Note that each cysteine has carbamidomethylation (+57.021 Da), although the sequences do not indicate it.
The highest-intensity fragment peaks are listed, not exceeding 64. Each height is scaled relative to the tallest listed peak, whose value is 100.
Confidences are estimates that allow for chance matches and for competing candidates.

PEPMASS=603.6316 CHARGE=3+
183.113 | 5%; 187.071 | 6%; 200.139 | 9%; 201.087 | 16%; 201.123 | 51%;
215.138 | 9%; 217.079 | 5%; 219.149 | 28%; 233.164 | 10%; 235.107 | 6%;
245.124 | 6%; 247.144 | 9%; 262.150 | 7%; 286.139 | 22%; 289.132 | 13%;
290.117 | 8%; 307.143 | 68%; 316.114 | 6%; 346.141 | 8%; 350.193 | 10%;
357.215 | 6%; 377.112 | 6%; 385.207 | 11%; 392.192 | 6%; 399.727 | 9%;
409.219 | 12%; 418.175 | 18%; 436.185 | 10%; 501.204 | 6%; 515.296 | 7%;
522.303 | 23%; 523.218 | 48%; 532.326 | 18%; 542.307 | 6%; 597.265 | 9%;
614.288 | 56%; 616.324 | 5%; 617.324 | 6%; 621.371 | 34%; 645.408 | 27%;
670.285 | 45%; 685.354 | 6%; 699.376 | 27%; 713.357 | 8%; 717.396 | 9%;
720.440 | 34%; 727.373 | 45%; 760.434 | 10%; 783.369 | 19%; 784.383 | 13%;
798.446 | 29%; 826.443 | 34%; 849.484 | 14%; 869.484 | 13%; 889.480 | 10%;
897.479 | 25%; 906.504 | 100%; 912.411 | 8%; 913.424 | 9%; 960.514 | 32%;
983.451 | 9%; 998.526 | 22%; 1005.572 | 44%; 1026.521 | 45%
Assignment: LNDRDLVAELFSECK
Probability correct: 99%
Modifications: only the fixed ones; Molecular formula: C77H125N21O27S; Theoretical neutral mass: 1807.8774 Da; Mass error: -2.5 ppm; Cleavages seen: 9 of 14; Protein match: Proteasome regulatory non-ATPase subunit,putative (LMXM_08_29_0120, E9AM67); Residues: 265-279; Observed mass: 1807.873 Da; Order not fixed by the main ion series: L1-D5, C14-K15
Assignments:
200.139 → a2
289.132 → y2-H2O
290.117 → y2-NH3
307.143 → y2
377.112 → int(SEC)
392.192 → y6²⁺
418.175 → y3-H2O
436.185 → y3
501.204 → int(NDRD)
523.218 → y4
597.265 → b5-NH3
614.288 → b5
670.285 → y5
699.376 → a6
727.373 → b6
783.369 → y6
798.446 → a7
826.443 → b7
869.484 → a8
897.479 → b8
912.411 → y7
983.451 → y8
998.526 → a9
1026.521 → b9
Likely also present: FVAEDIPLFR, 2+, precursor 603.83. Ions: b2 247.144, y4 532.326, y5 645.408, y6 760.434, y7 889.480, y8 960.514

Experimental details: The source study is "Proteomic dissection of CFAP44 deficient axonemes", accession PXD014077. The sample comes from Leishmania mexicana MHOM/GT/2001/U1103. Sample conditions: strain: MHOM/GT/2001/U1103 Cas9 T7; material: flagellar skeletons (axonemes) of promastigotes; genotype: parental (Cas9 T7); extract: detergent- and salt-insoluble flagellar skeleton fraction. The proteins were cleaved with trypsin. Instrument: Q Exactive; fragmentation: HCD.